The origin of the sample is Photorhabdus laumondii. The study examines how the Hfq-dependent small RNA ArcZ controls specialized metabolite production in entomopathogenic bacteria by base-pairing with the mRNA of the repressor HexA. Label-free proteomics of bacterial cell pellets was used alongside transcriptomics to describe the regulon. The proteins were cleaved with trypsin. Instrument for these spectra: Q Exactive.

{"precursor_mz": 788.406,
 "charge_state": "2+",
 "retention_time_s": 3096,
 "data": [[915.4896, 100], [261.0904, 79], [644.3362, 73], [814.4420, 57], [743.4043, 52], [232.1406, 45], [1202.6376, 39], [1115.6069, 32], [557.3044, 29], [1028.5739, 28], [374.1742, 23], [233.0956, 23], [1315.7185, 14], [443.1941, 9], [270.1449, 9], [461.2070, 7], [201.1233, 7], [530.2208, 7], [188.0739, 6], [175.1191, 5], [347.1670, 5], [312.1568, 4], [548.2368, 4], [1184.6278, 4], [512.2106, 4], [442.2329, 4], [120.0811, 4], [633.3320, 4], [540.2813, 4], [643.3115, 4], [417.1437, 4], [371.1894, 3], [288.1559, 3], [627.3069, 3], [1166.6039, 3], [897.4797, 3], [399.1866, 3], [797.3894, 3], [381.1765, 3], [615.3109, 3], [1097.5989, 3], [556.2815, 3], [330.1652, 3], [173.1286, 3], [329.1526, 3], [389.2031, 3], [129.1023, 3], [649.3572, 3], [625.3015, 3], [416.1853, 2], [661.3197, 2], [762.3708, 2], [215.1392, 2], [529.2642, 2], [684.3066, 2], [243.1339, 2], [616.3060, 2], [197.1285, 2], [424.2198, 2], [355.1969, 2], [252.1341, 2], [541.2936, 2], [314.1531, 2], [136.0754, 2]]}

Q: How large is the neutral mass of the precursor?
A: Take the m/z, subtract 1.00728, multiply what remains by 2, and you get 1574.797 Da.

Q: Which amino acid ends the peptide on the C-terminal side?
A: Arginine [R].

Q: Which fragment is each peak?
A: 175.1191 is y1 +R, 232.1406 is y2 +G, 347.1670 is y3 +D, 557.3044 is y5 +PI, 644.3362 is y6 +S, 743.4043 is y7 +V, 814.4420 is y8 +A, 915.4896 is y9 +T, 1028.5739 is y10 +L, 1115.6069 is y11 +S, 1202.6376 is y12 +S, 1315.7185 is y13 +L, 261.0904 is b2 +ME, 374.1742 is b3 +L, 461.2070 is b4 +S, 548.2368 is b5 +S, 661.3197 is b6 +L, 762.3708 is b7 +T, 329.1526 is y3-H2O, 540.2813 is y5-NH3, 627.3069 is y6-NH3, 897.4797 is y9-H2O, 1097.5989 is y11-H2O, 1184.6278 is y12-H2O, 649.3572 is y13-H2O 2+, 443.1941 is b4-H2O, 643.3115 is b6-H2O, 233.0956 is a2, 633.3320 is a6, 173.1286 is internal LS-CO, 197.1285 is internal LT-H2O, 201.1233 is internal LS, 215.1392 is internal LT, 243.1339 is internal EL, 270.1449 is internal LSS-H2O, 288.1559 is internal LSS, 312.1568 is internal ELS-H2O, 330.1652 is internal ELS, 355.1969 is internal AVSP, 389.2031 is internal SSLT, 541.2936 is y5-NH3 isotope

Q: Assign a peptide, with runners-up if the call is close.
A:
1. MELSSLTAVSPIDGR 0.99

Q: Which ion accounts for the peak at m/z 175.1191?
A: The ion y1 gives the peak at m/z 175.1191; it corresponds to the last residue (R), charge 1+.

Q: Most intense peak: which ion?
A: It is y9 at m/z 915.4896: the last 9 residues (TAVSPIDGR), charge 1+.

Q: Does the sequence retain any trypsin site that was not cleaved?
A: The peptide contains none.